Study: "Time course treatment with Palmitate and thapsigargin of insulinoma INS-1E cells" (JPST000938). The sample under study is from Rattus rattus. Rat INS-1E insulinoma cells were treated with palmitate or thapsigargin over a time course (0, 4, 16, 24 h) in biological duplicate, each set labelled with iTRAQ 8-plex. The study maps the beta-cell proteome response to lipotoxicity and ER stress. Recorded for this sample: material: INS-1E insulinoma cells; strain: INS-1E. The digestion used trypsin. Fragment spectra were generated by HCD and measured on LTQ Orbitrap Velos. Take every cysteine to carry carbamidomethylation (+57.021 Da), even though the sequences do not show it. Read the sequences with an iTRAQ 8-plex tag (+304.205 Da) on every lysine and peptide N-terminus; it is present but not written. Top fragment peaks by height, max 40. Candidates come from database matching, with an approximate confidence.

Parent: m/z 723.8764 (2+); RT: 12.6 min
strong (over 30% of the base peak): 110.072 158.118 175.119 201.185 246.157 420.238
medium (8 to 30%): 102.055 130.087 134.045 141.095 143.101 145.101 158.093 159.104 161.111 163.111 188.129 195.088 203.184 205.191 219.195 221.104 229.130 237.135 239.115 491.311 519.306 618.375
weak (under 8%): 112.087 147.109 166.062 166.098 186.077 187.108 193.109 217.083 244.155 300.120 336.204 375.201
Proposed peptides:
* DVVHTSEEAR: 99%
PTMs: only the fixed ones | Elemental formula: C53[13C]7H99N18[15N]O22 | Calculated mass: 1445.7417 Da | Precursor mass error: -2.4 ppm | Intensity explained: 59% | Backbone bonds with an ion: 6 of 9 | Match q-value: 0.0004 | Source protein: Exportin-T (Xpot, A0A8I5ZT11) | Location: 157-166
Fragment matches: 110.072 is imm H, 420.238 is b1, 175.119 is y1, 246.157 is y2, 239.115 is int. HT, 519.306 is b2, 158.093 is y1-NH3, 237.135 is int. VH, 618.375 is b3, 102.055 is imm E, 221.104 is int. HT-H2O, 491.311 is a2, 229.130 is y2-NH3, 375.201 is y3, 217.083 is int. SE, 336.204 is int. VVH, 112.087 is imm R-NH3